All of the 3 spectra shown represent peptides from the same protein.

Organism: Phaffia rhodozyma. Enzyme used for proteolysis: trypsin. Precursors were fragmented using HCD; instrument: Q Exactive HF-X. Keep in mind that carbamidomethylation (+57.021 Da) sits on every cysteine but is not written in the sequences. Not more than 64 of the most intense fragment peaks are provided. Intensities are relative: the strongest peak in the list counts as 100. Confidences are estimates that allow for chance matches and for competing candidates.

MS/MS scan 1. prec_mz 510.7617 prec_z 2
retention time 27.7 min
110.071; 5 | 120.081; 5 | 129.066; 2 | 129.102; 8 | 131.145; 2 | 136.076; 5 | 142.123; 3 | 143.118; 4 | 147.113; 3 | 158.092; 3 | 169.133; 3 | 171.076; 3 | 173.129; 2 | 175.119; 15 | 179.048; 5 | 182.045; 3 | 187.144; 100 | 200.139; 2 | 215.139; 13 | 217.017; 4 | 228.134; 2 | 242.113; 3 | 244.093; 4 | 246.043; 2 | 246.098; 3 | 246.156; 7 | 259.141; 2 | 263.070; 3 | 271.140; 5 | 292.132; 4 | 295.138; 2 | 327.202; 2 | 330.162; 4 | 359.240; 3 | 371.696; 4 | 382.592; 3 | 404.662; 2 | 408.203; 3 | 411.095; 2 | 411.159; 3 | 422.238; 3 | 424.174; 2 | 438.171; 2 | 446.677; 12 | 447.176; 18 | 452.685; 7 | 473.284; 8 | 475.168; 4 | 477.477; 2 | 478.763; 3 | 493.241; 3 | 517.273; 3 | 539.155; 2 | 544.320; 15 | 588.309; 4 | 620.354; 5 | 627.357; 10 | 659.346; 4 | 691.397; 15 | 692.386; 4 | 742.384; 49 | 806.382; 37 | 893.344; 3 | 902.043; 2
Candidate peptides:
* TIDM[Oxidation]ANIAR (99%)
Assignments: 158.092: y_1-NH3 | 175.119: y_1 | 187.144: a_2 | 200.139: NI-CO internal | 215.139: b_2 | 228.134: NI internal | 246.156: y_2 | 263.070: DM[Oxidation] internal | 330.162: b_3 | 359.240: y_3 | 473.284: y_4 | 478.763: precursor-CH4SO 2+ | 544.320: y_5 | 627.357: y_6-CH4SO | 742.384: y_7-CH4SO | 806.382: y_7

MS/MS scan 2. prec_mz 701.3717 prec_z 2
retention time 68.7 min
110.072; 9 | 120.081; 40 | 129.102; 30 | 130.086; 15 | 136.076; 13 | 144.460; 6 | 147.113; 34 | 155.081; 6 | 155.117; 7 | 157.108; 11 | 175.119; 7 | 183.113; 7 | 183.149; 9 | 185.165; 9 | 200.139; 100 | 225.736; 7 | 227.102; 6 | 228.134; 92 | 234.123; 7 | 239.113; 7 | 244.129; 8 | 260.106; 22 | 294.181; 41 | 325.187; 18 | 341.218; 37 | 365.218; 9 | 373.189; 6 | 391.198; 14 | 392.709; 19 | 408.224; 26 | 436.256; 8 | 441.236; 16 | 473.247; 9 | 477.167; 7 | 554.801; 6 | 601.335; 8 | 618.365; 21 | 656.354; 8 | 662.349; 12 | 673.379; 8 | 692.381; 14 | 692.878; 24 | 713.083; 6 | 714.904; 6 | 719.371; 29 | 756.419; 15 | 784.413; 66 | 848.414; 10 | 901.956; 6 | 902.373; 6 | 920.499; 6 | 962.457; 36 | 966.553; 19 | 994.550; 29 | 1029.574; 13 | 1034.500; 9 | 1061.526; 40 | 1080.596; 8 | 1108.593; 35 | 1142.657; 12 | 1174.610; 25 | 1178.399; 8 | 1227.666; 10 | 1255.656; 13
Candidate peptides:
* NIIVNEGPEAFAK (99%)
Assignments: 120.081: immonium F | 129.102: y_1-H2O | 130.086: y_1-NH3 | 147.113: y_1 | 155.081: GP internal | 200.139: a_2 | 227.102: PE internal | 228.134: b_2 | 341.218: b_3 | 365.218: y_3 | 436.256: y_4 | 662.349: y_6 | 719.371: y_7 | 848.414: y_8 | 962.457: y_9 | 1061.526: y_10 | 1174.610: y_11
Probably co-isolated: RPGLTMQPLNFK, 2+, precursor 701.39. Ions: 294.181: y_2 | 408.224: y_3 | 618.365: y_5 | 656.354: b_6 | 784.413: b_7 | 994.550: b_9 | 1108.593: b_10 | 1255.656: b_11

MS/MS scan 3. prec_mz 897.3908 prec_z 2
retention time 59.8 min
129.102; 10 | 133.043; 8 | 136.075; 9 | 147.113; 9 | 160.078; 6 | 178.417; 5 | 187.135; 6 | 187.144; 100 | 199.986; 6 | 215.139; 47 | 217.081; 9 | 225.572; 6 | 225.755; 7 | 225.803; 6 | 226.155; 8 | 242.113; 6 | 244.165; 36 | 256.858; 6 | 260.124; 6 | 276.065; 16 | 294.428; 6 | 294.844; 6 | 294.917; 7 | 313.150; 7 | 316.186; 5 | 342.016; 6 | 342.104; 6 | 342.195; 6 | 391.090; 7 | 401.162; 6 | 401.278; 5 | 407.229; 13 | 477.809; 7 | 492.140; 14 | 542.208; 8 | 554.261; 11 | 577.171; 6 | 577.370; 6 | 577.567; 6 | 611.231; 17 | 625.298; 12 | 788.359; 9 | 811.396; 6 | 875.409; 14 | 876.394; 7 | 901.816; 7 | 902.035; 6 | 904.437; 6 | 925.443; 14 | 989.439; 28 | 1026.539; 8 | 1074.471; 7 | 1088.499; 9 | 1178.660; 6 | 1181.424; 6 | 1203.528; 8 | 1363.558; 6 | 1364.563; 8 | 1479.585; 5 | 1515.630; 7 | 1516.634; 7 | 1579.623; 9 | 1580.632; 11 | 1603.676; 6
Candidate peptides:
* TITDCDVNSYAM[Oxidation]YPK (99%)
Assignments: 129.102: y_1-H2O | 133.043: immonium C(cam) | 136.075: immonium Y | 147.113: y_1 | 187.144: a_2 | 215.139: b_2 | 217.081: TD internal | 226.155: y_2-H2O | 244.165: y_2 | 276.065: DC internal | 316.186: b_3 | 391.090: DCD internal | 407.229: y_3 | 492.140: TDCD internal | 554.261: y_4 | 625.298: y_5 | 788.359: y_6 | 811.396: y_7-CH4SO | 875.409: y_7 | 925.443: y_8-CH4SO | 989.439: y_8 | 1088.499: y_9 | 1203.528: y_10 | 1363.558: y_11 | 1364.563: y_11 M+1 | 1515.630: y_13-CH4SO | 1516.634: y_13-CH4SO M+1 | 1579.623: y_13 | 1580.632: y_13 M+1

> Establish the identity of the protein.
Pyruvate carboxylase (A0A0F7SPN6).

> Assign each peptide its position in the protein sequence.
NIIVNEGPEAFAK (564-576), TIDMANIAR (605-613), TITDCDVNSYAMYPK (1020-1034).

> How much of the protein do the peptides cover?
The peptides cover 37 of the 1198 residues, i.e. 3%.